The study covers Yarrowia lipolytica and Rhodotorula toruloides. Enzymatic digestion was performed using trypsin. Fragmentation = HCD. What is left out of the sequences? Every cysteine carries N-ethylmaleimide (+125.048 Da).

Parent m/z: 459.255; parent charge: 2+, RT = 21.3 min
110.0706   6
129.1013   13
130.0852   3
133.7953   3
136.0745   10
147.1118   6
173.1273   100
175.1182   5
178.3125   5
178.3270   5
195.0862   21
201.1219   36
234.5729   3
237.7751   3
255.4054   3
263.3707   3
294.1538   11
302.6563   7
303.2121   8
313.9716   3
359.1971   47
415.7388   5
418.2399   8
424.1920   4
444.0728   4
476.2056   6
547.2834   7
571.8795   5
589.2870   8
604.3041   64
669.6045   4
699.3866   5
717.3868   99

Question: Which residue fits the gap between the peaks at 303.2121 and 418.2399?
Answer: Measured gap 115.0278 versus residue mass 115.0269: a match to aspartate (D).

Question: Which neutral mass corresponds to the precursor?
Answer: (m/z − 1.00728) × 2 = 916.495 Da.

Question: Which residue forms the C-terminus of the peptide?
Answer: Lysine (K)

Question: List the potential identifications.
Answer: SILGEDRK (confidence 99%)

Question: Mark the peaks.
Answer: 129.1013 (y1-H2O) | 130.0852 (y1-NH3) | 147.1118 (y1) | 173.1273 (a2) | 201.1219 (b2) | 302.6563 (y5++) | 303.2121 (y2) | 359.1971 (y6++) | 415.7388 (y7++) | 418.2399 (y3) | 547.2834 (y4) | 604.3041 (y5) | 699.3866 (y6-H2O) | 717.3868 (y6)

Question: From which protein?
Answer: Putative ATP-binding cassette ABC transporter (FGENESH: predicted gene_6.318, A0A0K3CG85, Rhodotorula toruloides), residues 1185 to 1192 (shared; other genes: 1).